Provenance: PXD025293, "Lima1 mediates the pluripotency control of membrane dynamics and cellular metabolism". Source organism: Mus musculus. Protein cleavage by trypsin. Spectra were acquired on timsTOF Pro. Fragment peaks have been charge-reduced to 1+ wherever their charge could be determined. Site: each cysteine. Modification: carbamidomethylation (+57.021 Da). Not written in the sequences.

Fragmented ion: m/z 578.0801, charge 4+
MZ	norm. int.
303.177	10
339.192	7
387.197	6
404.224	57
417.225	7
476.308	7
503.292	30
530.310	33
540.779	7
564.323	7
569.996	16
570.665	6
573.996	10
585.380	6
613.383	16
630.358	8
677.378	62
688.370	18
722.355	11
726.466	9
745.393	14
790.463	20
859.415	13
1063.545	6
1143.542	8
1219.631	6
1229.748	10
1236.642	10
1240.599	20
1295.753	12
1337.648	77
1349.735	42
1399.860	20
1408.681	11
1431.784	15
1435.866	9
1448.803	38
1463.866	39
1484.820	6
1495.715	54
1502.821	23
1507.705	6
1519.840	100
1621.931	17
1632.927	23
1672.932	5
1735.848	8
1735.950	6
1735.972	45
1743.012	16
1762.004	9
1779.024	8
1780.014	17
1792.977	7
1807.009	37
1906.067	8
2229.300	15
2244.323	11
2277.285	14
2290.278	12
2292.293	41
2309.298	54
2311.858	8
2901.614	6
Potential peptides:
- M(+15.99)RLLFLAVLRPHTGNAVTAGR | 99%
Molecular formula: C102H173N33O26S
Calculated mass: 2308.2950 Da
Mass error: -1.6 ppm
Explained intensity: 65%
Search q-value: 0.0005
From protein: Glycosyltransferase 1 domain-containing protein 1 (Glt1d1, A4FUP9)
Location: 1-21
Protein's organism: Mus musculus
Order not shown by the fragments: M1-L3, P11-H12, A19-R21
Annotated peaks: 303.177 = y3, 339.192 = b5²⁺, 387.197 = y4-NH3, 404.224 = y4, 417.225 = b3, 503.292 = y5, 530.310 = b4, 540.779 = y11²⁺, 613.383 = b5-CH4SO, 677.378 = b5, 688.370 = y7, 726.466 = b6-CH4SO, 745.393 = y8, 790.463 = b6, 1219.631 = y12-NH3, 1229.748 = b10, 1236.642 = y12, 1349.735 = y13, 1399.860 = b12-CH4SO, 1431.784 = y14-NH3, 1435.866 = a12, 1448.803 = y14, 1463.866 = b12, 1502.821 = y15-NH3, 1519.840 = y15, 1621.931 = b14, 1632.927 = y16, 1735.972 = b15, 1743.012 = b16-CH4SO, 1779.024 = a16, 1807.009 = b16, 1906.067 = b17, 2309.298 = precursor